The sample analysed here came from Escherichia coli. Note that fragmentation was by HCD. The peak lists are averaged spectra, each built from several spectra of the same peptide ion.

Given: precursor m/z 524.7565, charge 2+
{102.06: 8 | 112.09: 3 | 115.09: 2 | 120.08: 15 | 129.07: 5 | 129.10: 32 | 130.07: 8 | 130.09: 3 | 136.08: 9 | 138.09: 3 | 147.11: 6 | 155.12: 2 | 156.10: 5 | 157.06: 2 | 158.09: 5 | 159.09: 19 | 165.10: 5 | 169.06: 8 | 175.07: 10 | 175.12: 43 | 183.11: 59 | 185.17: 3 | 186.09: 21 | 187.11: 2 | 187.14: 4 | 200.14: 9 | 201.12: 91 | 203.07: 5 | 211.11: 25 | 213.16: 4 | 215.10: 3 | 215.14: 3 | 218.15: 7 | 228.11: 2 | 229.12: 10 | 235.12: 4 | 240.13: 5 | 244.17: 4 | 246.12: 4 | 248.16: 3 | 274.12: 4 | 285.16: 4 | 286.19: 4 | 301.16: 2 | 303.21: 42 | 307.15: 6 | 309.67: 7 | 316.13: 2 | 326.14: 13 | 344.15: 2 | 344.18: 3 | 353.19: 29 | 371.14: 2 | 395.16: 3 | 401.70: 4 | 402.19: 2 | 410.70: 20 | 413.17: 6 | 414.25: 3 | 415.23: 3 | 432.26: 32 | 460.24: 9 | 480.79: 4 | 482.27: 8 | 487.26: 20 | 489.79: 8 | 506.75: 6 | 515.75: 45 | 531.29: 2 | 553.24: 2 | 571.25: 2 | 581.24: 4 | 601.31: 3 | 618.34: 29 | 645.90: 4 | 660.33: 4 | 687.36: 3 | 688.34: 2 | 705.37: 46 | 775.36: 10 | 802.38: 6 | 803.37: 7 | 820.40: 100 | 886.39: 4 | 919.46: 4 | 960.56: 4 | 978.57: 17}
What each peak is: 175.12: y1+ +R, 303.21: y2+ +K, 432.26: y3+ +E, 618.34: y4+ +W, 309.67: y4++, 705.37: y5+ +S, 353.19: y5++, 820.40: y6+ +D, 410.70: y6++, 919.46: y7+ +V, 460.24: y7++, 229.12: b2+ +EV, 344.15: b3+ +D, 158.09: y1-NH3+, 286.19: y2-NH3+, 414.25: y3-H2O+, 415.23: y3-NH3+, 601.31: y4-NH3+, 301.16: y4-NH3++, 687.36: y5-H2O+, 688.34: y5-NH3+, 344.18: y5-H2O++, 802.38: y6-H2O+, 803.37: y6-NH3+, 401.70: y6-H2O++, 402.19: y6-NH3++, 211.11: b2-H2O+, 326.14: b3-H2O+, 413.17: b4-H2O+, 102.06: a1+, 201.12: a2+, 515.75: p-H2O++, 175.07: int(DS-CO), 187.11: int(VD-CO), 203.07: int(DS), 215.10: int(VD), 246.12: int(SW-CO), 274.12: int(SW), 316.13: int(WE), 112.09: R-NH3 immonium, 159.09: W immonium
Possible peptides:
- EVDSWEKR - 0.99
Mods: none; Elemental formula: C45H69N13O16; Calculated mass: 1047.4985 Da; Share of listed intensity explained: 66%